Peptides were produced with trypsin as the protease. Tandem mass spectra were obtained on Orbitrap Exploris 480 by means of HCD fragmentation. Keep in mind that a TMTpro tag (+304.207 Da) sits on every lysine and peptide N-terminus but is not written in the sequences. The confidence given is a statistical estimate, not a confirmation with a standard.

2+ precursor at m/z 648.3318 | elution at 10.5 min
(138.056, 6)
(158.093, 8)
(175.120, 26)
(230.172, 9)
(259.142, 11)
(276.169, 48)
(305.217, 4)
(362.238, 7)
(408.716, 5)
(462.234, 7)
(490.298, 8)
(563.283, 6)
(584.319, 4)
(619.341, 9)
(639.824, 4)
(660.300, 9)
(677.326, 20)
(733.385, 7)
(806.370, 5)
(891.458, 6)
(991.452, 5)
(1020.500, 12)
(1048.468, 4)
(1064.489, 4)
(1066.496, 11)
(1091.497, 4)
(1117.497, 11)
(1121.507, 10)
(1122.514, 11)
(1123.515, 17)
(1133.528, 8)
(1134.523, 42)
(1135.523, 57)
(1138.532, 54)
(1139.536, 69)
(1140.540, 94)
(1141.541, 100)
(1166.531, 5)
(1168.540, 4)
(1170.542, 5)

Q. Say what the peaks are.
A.
175.120,y1
276.169,y2
462.234,y4
563.283,y5
677.326,y6
806.370,y7
362.238,b1
490.298,b2
619.341,b3
733.385,b4
891.458,b6
1020.500,b7
158.093,y1-NH3
259.142,y2-NH3
660.300,y6-NH3
639.824,prec-NH3^2
305.217,whole tag

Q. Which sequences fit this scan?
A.
1. GQENTGETR, probability 99%

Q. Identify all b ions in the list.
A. b1, b2, b3, b4, b6 and b7.

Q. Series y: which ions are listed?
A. y1, y2, y4, y5, y6 and y7.

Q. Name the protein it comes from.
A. Microtubule-associated protein (Map4, E9PZ43), residues 433 to 441.

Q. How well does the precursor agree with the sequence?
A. Theory gives m/z 648.3292; the error is then +4.0 ppm.